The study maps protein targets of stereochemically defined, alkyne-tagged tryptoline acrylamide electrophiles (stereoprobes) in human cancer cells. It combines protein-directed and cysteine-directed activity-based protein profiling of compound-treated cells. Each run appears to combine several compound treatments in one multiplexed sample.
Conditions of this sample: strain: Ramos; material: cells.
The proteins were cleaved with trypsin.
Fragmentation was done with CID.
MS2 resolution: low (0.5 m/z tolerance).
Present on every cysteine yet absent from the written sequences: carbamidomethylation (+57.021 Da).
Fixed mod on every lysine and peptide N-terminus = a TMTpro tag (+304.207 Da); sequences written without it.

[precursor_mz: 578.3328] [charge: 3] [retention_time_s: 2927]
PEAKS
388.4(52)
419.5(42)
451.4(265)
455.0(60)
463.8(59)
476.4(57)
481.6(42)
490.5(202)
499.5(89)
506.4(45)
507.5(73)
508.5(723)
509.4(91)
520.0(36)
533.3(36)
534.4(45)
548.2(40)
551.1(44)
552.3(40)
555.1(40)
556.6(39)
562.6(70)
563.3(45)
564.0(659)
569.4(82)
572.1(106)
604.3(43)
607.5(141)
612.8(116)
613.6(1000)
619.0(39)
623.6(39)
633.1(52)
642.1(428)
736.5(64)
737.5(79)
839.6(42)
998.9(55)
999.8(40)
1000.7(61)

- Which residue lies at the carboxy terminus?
  K (lysine).

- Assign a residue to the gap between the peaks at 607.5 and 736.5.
  The gap equals 129.0 and corresponds to glutamate (E), which has a residue mass of 129.0.

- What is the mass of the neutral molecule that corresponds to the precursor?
  Multiplying (m/z − 1.00728) by 3 gives a neutral mass of 1731.977 Da.

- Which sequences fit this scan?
  ASFASASAEVGK
Match probability: 99%
Alternative assignments: -

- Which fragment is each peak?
  613.6  b10++
508.5  y2+
564.0  b9++
642.1  b11++
451.4  y1+
490.5  y2-H2O+ or b8-H2O++
607.5  y3+
509.4  y2+ isotope
499.5  b8++
562.6  y9++
736.5  y4+
463.8  b7++
839.6  b6+